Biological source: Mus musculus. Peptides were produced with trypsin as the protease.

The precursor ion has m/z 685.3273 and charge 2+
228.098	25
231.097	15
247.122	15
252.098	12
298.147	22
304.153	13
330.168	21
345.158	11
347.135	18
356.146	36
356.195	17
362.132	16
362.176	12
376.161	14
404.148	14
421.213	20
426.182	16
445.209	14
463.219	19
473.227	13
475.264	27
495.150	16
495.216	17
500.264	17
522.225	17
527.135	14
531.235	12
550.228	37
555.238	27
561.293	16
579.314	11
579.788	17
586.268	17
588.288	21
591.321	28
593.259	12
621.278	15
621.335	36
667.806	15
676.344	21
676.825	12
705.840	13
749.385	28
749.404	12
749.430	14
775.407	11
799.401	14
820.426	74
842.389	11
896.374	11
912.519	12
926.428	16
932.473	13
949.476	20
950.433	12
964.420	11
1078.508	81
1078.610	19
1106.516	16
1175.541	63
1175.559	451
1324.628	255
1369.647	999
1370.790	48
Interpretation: (cam)-HPEEAQFLGER
ID confidence: 0.70
Competing matches: H(cam)PEEAQFLGER, 0.15
Same sequence; the site is what is uncertain.
From protein: Adenylate kinase 9 (Ak9, G3UYQ4)
Organism: Mus musculus
Precursor neutral mass: 1368.640 Da
Labelled peaks under the best match: int(PEE) = 356.146, a4 = 522.225, y9-NH3^2+ = 531.235, b4 = 550.228, int(PEEAQ) = 555.238, y10^2+ = 588.288, y5 = 621.335, precursor-NH3^2+ = 676.825, y6 = 749.385, y7 = 820.426, b7 = 896.374, y8 = 949.476, y9 = 1078.508, y10 = 1175.559, precursor = 1369.647